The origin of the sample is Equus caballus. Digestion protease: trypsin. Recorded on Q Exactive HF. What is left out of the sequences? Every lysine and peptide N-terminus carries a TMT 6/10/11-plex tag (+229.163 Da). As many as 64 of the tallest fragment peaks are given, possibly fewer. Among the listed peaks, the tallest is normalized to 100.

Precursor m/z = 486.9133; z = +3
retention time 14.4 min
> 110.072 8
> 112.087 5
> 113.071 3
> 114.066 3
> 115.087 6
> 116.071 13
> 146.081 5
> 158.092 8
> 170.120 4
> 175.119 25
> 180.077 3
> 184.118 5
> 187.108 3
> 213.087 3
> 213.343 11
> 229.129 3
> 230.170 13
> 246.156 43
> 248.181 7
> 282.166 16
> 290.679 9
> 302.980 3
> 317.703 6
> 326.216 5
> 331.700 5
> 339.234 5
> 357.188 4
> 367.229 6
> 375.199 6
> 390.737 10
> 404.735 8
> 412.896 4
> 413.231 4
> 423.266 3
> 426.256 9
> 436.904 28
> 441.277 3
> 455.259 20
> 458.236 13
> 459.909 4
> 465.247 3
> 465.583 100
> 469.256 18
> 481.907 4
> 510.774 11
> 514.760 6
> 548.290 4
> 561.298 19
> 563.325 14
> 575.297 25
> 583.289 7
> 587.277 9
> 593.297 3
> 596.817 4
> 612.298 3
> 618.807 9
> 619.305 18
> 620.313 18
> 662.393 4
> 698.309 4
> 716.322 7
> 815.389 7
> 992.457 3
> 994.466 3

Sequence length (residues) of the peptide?
A total of 10 residues.

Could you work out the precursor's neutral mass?
Computed: 1457.718 Da. Method: (m/z − 1.00728) × 3.

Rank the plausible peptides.
HGRVEEM(ox)EAR (prob. 99%)

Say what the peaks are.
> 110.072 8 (imm. H)
> 112.087 5 (imm. R-NH3)
> 113.071 3 (?)
> 114.066 3 (?)
> 115.087 6 (?)
> 116.071 13 (?)
> 146.081 5 (?)
> 158.092 8 (y1-NH3)
> 170.120 4 (?)
> 175.119 25 (y1)
> 180.077 3 (?)
> 184.118 5 (b1^2+)
> 187.108 3 (?)
> 213.087 3 (?)
> 213.343 11 (?)
> 229.129 3 (y2-NH3)
> 230.170 13 (whole tag)
> 246.156 43 (y2)
> 248.181 7 (?)
> 282.166 16 (b3-NH3^2+)
> 290.679 9 (b3^2+)
> 302.980 3 (?)
> 317.703 6 (?)
> 326.216 5 (?)
> 331.700 5 (b4-NH3^2+)
> 339.234 5 (a1)
> 357.188 4 (y3-H2O)
> 367.229 6 (b1)
> 375.199 6 (y3)
> 390.737 10 (?)
> 404.735 8 (b5^2+)
> 412.896 4 (?)
> 413.231 4 (?)
> 423.266 3 (?)
> 426.256 9 (?)
> 436.904 28 (?)
> 441.277 3 (?)
> 455.259 20 (?)
> 458.236 13 (y4-CH4SO)
> 459.909 4 (?)
> 465.247 3 (?)
> 465.583 100 (parent-CH4SO^3+)
> 469.256 18 (b6^2+)
> 481.907 4 (?)
> 510.774 11 (?)
> 514.760 6 (?)
> 548.290 4 (?)
> 561.298 19 (?)
> 563.325 14 (b3-NH3)
> 575.297 25 (?)
> 583.289 7 (?)
> 587.277 9 (y5-CH4SO)
> 593.297 3 (?)
> 596.817 4 (?)
> 612.298 3 (?)
> 618.807 9 (?)
> 619.305 18 (?)
> 620.313 18 (?)
> 662.393 4 (b4-NH3)
> 698.309 4 (?)
> 716.322 7 (y6-CH4SO)
> 815.389 7 (y7-CH4SO)
> 992.457 3 (?)
> 994.466 3 (?)

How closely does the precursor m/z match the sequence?
Expected m/z 486.9155; deviation -4.6 ppm.

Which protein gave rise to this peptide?
5'-AMP-activated protein kinase catalytic subunit alpha-2 (PRKAA2, A0A9L0RF40), residues 137 to 146.

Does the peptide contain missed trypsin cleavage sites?
Count: 1. Location: after R3.

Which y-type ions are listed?
y1, y2 and y3.